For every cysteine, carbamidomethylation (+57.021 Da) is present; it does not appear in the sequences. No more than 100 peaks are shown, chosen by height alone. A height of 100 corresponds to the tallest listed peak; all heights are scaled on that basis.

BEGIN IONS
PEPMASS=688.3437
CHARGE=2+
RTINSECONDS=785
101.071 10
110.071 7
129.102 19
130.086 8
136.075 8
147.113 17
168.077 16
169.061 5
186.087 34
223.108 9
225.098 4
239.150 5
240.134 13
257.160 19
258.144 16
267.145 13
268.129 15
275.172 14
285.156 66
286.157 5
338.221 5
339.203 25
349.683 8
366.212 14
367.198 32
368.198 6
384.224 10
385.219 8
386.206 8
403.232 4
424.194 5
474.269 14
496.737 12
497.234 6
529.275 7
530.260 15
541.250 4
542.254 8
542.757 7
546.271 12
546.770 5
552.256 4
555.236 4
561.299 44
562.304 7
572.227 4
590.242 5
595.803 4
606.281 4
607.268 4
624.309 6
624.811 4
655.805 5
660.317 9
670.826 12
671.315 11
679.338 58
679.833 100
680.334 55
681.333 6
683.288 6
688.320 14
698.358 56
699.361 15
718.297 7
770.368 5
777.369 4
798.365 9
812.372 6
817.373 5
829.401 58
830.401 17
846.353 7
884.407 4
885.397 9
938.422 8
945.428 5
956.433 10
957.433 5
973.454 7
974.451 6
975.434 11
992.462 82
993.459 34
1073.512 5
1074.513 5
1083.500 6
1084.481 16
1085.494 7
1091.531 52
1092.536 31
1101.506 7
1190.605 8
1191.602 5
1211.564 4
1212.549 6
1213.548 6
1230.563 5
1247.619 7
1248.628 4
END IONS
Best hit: QGVVYMHSAQQK
Est. probability: 99%
Mods: none | Chemical formula: C59H94N18O18S | Calculated monoisotopic mass: 1374.6714 Da | Precursor mass error: +1.0 ppm | Matched intensity: 87% | Cleavages seen: 11 of 11 | Protein's organism: Vibrio cholerae | Measured neutral mass: 1374.673 Da | Order taken from the database: none
Assignments:
mz,ion
679.833,parent-NH3++
992.462,y8
285.156,b3
679.338,parent-H2O++
829.401,y7
698.358,y6
680.334,parent-NH3++ iso1
1091.531,y9
561.299,y5
186.087,b2
993.459,y8 iso1
367.198,b4-NH3
1092.536,y9 iso1
129.102,y1-H2O
257.160,a3
830.401,y7 iso1
147.113,y1
168.077,b2-H2O
1084.481,b10-NH3
258.144,y2-NH3
699.361,y6 iso1
268.129,b3-NH3
530.260,b5-NH3
474.269,y4
275.172,y2
366.212,b4-H2O
267.145,b3-H2O
496.737,y8++
546.271,y9++
975.434,y8-NH3
956.433,b9-NH3
384.224,b4
101.071,a1
885.397,b8-NH3
798.365,b7-NH3
660.317,b6-H2O
386.206,y3-NH3
349.683,y6++
385.219,y3-H2O
130.086,y1-NH3
1190.605,y10
136.075,immonium Y
542.254,b10-H2O++
110.071,immonium H
1101.506,b10
562.304,y5 iso1
973.454,b9
1085.494,b10-NH3 iso1
1247.619,y11
542.757,b10-H2O++ iso1
529.275,b5-H2O
974.451,b9 iso1
624.309,y11++
1083.500,b10-H2O
1212.549,b11-NH3
368.198,b4-NH3 iso1
497.234,y8++ iso1
812.372,y7-NH3
1213.548,b11-NH3 iso1
1191.602,y10 iso1
286.157,b3 iso1
957.433,b9-NH3 iso1
546.770,y9++ iso1
1073.512,y9-H2O
169.061,b2-NH3
424.194,int(HSAQ)
1074.513,y9-H2O iso1
624.811,y11++ iso1
1248.628,y11 iso1
606.281,b11-H2O++
225.098,int(HS)
403.232,y3
1211.564,b11-H2O
884.407,b8-H2O
595.803,y10++

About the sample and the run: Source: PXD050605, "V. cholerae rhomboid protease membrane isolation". Sample origin: Vibrio cholerae O1 biovar El Tor str. N16961. The sample: strain: N16961; material: membrane fraction; fraction: gel band 10. Cleaved with trypsin. Data acquired on Orbitrap Fusion Lumos.